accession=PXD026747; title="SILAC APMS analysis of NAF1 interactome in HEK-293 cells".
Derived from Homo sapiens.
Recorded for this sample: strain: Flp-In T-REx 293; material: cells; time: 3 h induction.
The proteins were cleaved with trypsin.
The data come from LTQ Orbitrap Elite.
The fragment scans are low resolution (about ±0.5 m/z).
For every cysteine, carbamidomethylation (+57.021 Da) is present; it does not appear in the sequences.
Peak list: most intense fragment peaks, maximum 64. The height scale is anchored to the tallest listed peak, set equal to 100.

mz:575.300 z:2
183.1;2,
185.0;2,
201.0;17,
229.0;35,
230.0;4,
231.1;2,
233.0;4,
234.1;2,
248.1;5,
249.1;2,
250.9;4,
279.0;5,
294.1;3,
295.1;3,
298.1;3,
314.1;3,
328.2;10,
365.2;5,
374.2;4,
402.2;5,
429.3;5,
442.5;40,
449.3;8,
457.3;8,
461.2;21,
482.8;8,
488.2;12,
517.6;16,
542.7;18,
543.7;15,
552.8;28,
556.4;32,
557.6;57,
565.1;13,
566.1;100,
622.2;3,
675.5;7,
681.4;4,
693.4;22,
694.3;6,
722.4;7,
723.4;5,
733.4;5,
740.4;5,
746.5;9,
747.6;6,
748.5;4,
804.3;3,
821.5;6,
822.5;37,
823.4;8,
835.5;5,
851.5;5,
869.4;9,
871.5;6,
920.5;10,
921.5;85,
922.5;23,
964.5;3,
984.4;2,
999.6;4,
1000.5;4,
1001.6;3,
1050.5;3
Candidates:
  VEVEEDGQLK[Label:2H(4)], firm
Modifications: a SILAC label on K10
Theoretical neutral mass: 1148.5863 Da
Cleavages seen: 6 of 9
Fragment matches:
183.1;2 unassigned,
185.0;2 unassigned,
201.0;17 a2,
229.0;35 b2,
230.0;4 unassigned,
231.1;2 unassigned,
233.0;4 unassigned,
234.1;2 unassigned,
248.1;5 unassigned,
249.1;2 unassigned,
250.9;4 unassigned,
279.0;5 unassigned,
294.1;3 unassigned,
295.1;3 unassigned,
298.1;3 unassigned,
314.1;3 unassigned,
328.2;10 b3,
365.2;5 unassigned,
374.2;4 unassigned,
402.2;5 unassigned,
429.3;5 a4,
442.5;40 unassigned,
449.3;8 y4,
457.3;8 b4,
461.2;21 y8++,
482.8;8 unassigned,
488.2;12 unassigned,
517.6;16 unassigned,
542.7;18 unassigned,
543.7;15 unassigned,
552.8;28 unassigned,
556.4;32 unassigned,
557.6;57 unassigned,
565.1;13 unassigned,
566.1;100 prec-H2O++,
622.2;3 unassigned,
675.5;7 y6-H2O,
681.4;4 unassigned,
693.4;22 y6,
694.3;6 y6 iso1,
722.4;7 unassigned,
723.4;5 unassigned,
733.4;5 unassigned,
740.4;5 unassigned,
746.5;9 unassigned,
747.6;6 unassigned,
748.5;4 unassigned,
804.3;3 y7-H2O,
821.5;6 unassigned,
822.5;37 y7,
823.4;8 y7 iso1,
835.5;5 unassigned,
851.5;5 unassigned,
869.4;9 b8-NH3,
871.5;6 unassigned,
920.5;10 unassigned,
921.5;85 y8,
922.5;23 y8 iso1,
964.5;3 unassigned,
984.4;2 unassigned,
999.6;4 b9,
1000.5;4 unassigned,
1001.6;3 unassigned,
1050.5;3 y9